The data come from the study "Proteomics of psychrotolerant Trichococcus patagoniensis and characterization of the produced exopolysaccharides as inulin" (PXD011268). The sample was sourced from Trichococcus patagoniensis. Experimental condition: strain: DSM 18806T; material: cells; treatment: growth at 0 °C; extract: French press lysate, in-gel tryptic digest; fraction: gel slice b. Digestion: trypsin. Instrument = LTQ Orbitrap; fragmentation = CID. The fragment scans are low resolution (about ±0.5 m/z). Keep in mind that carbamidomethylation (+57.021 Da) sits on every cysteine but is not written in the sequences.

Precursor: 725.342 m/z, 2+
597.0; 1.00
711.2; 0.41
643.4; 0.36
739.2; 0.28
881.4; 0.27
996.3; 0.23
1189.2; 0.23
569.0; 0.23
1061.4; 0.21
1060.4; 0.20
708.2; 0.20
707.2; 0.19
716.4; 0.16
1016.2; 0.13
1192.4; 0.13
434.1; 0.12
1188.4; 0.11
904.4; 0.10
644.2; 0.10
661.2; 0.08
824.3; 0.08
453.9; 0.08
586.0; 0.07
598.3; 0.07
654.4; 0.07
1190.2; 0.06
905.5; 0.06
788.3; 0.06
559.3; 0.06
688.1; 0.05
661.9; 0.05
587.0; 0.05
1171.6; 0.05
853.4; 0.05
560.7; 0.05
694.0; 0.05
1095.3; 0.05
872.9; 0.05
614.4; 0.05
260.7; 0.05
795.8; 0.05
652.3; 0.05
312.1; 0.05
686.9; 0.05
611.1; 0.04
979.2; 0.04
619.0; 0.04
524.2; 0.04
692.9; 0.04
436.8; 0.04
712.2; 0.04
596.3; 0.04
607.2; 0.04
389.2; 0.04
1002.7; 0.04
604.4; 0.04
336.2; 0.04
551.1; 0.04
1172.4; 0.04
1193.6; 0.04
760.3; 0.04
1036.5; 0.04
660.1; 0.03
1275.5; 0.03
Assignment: AGEPVDGIGGYCVR, probability 0.99
Chemical formula: C61H96N18O21S | Calculated monoisotopic mass: 1448.6718 Da | Bond coverage: 10 of 13 | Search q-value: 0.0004 | Source protein: Putative homoserine dehydrogenase-like protein (C8U37_11139, A0A2T5IJD7) | Residues the ladder does not order: A1-G2, C12-V13
Labelled peaks: 434.1 -> y3 | 453.9 -> b5 | 551.1 -> b6-H2O | 569.0 -> b6 | 597.0 -> y4 or y11 2+ | 661.2 -> y12 2+ | 711.2 -> y6 | 712.2 -> y6 M+1 | 716.4 -> prec-H2O 2+ | 739.2 -> b8 | 824.3 -> y7 | 853.4 -> b10 | 881.4 -> y8 | 979.2 -> y9-NH3 | 996.3 -> y9 | 1016.2 -> b11 | 1095.3 -> y10 | 1192.4 -> y11 | 1275.5 -> b13